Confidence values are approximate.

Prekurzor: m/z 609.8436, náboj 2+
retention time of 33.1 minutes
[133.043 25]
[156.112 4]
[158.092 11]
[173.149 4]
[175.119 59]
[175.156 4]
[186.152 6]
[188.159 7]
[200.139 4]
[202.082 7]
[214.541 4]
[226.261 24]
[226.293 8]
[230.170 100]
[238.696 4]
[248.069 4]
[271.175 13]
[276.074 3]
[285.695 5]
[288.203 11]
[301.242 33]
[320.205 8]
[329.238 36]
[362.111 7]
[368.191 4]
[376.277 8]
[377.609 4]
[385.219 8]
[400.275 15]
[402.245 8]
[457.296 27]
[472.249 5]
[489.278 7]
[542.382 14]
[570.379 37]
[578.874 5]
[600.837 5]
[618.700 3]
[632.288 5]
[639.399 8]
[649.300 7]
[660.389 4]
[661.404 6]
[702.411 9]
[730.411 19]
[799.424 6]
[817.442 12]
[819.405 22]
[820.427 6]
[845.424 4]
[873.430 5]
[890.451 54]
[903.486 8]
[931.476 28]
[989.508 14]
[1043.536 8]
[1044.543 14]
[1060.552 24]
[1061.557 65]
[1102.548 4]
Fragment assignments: 175.119 -> y1; 288.203 -> y2; 402.245 -> y3; 489.278 -> y4; 819.405 -> y7; 890.451 -> y8; 329.238 -> b1; 400.275 -> b2; 457.296 -> b3; 570.379 -> b4; 730.411 -> b5; 817.442 -> b6; 931.476 -> b7; 158.092 -> y1-NH3; 271.175 -> y2-NH3; 385.219 -> y3-NH3; 472.249 -> y4-NH3; 873.430 -> y8-NH3; 799.424 -> b6-H2O; 301.242 -> a1; 542.382 -> a4; 702.411 -> a5; 903.486 -> a7; 600.837 -> p-H2O++; 202.082 -> internal SN; 248.069 -> internal C(cam)S; 362.111 -> internal C(cam)SN; 133.043 -> immonium C(cam); 230.170 -> cleaved tag
Sequences that fit:
  (tmt)-VAGLC(cam)SNIR: 0.99
Chemical formula: C48[13C]4H92N15[15N]O15S | Calculated mass: 1217.6753 Da | Error: -2.2 ppm | Explained intensity: 68% | Bonds covered: 8 of 8 | From protein: DNA polymerase delta catalytic subunit (POLD1, P28340) | Protein's organism: Homo sapiens

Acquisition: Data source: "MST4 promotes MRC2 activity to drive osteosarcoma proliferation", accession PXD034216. Species of origin: Homo sapiens. The proteins underwent trypsin digestion. Note that the data were acquired on Orbitrap Fusion with HCD fragmentation.